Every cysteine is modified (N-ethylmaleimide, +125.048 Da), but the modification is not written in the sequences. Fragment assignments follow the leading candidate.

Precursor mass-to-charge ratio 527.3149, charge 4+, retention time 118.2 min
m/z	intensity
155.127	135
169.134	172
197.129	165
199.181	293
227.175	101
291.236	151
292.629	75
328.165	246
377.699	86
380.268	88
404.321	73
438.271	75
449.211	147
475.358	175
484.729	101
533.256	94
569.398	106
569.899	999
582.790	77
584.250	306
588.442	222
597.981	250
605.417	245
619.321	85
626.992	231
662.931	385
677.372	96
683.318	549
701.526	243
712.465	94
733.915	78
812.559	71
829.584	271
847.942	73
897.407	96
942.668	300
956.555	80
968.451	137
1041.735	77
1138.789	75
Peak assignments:
155.127 y1
291.236 y2
404.321 y3
475.358 y4
588.442 y5
701.526 y6
829.584 y7
942.668 y8
1041.735 y9
1138.789 y10
569.899 y10++
380.268 y10+++
605.417 y11++
662.931 y12++
712.465 y13++
584.250 b5
292.629 b5++
683.318 b6
897.407 b8
449.211 b8++
968.451 b9
484.729 b9++
533.256 b10++
582.790 b11++
812.559 y7-NH3
197.129 b2-CH4SO
619.321 b6-CH4SO
199.181 internal-IL-CO
227.175 internal-IL
438.271 internal-PVLQ
Rank 1: IM(+15.99)HGEVVDAPVLQILAIK(+8.01)K(+8.01)
Assignment confidence: confident
Runners-up: n/a
Calculated monoisotopic mass: 2105.2253 Da; Mass error: +2.4 ppm; Bond coverage: 14 of 18; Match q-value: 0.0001; Observed mass: 2105.230 Da

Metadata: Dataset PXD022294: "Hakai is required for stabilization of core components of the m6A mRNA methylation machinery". This one is from Drosophila melanogaster. The sample: strain: S2R+; material: cells; silac mix: Hakai knockdown (heavy) vs lacZ control knockdown (light), forward. Proteins were cut into peptides with trypsin. Instrument and fragmentation method: Q Exactive Plus, HCD.